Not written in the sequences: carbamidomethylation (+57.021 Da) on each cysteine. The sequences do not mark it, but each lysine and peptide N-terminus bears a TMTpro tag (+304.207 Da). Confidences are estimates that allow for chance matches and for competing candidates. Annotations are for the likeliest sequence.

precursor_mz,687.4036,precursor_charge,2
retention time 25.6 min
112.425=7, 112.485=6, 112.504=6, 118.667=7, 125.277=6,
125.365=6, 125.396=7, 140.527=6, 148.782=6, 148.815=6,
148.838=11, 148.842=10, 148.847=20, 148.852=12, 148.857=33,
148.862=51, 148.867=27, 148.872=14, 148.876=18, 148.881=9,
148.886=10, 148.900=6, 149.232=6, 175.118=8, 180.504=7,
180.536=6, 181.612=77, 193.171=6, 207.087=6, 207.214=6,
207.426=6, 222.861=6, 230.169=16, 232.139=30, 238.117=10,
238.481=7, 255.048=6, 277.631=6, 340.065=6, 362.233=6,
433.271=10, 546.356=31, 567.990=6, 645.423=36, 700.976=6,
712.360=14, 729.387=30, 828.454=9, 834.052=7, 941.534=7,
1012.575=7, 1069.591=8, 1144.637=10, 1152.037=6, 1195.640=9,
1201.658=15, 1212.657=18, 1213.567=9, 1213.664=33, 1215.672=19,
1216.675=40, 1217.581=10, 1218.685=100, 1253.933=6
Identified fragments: 175.118 -> y1; 232.139 -> y2; 362.233 -> b1; 433.271 -> b2; 546.356 -> b3; 645.423 -> b4; 712.360 -> y7-NH3; 729.387 -> y7; 828.454 -> y8; 941.534 -> y9; 1012.575 -> y10
Peptide: GALVPSALEGR, near certain
Modified residues: only the fixed ones; Chemical formula: C54[13C]7H105N15[15N]2O18; Precursor error: -5.3 ppm; Matched intensity: 20%; Backbone bonds with an ion: 6 of 10; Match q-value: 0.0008; From protein: Histone-lysine N-methyltransferase NSD3 (NSD3, Q9BZ95); Measured neutral mass: 1372.793 Da

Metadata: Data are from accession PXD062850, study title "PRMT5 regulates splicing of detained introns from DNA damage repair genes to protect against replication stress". Source species: Homo sapiens. Experimental condition: material: Merkel cell carcinoma cells. The sample was digested using trypsin. The spectra come from Orbitrap Eclipse, and fragmentation was by HCD.